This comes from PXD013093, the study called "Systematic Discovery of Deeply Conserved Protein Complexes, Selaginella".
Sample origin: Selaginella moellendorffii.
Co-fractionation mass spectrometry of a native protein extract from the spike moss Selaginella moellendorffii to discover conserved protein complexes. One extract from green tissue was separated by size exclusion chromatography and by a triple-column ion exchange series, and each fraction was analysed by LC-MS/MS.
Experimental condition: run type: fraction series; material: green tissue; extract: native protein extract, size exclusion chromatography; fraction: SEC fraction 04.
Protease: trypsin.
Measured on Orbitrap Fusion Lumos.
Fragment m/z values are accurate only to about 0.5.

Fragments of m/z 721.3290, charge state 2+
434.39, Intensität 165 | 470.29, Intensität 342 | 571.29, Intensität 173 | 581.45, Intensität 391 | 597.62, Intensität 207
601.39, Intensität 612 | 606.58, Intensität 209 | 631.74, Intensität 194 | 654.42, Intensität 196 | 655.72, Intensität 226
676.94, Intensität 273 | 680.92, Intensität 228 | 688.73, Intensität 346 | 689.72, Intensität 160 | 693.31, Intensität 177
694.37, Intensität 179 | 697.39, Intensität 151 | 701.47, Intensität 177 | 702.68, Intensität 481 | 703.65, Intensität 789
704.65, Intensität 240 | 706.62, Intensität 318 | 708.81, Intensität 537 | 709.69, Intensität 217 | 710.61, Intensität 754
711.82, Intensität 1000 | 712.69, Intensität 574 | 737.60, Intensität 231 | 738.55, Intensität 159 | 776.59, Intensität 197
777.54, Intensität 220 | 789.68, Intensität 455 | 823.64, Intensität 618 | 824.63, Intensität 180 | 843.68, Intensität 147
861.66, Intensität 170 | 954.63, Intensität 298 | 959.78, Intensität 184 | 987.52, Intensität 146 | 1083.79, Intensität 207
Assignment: ETQEMLEFSAEK (99%)
Calculated mass: 1440.6443 Da | Error: -0.6 ppm | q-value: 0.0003 | Residues the ladder does not order: E1-T2, S9-K12
Fragment assignments:
434.39	y(4)
581.45	y(5)
710.61	y(6)
823.64	y(7)
954.63	y(8)
1083.79	y(9)
606.58	y(10)++
861.66	b(7)
470.29	b(4)-H2O
601.39	b(5)-H2O
824.63	y(7) isotope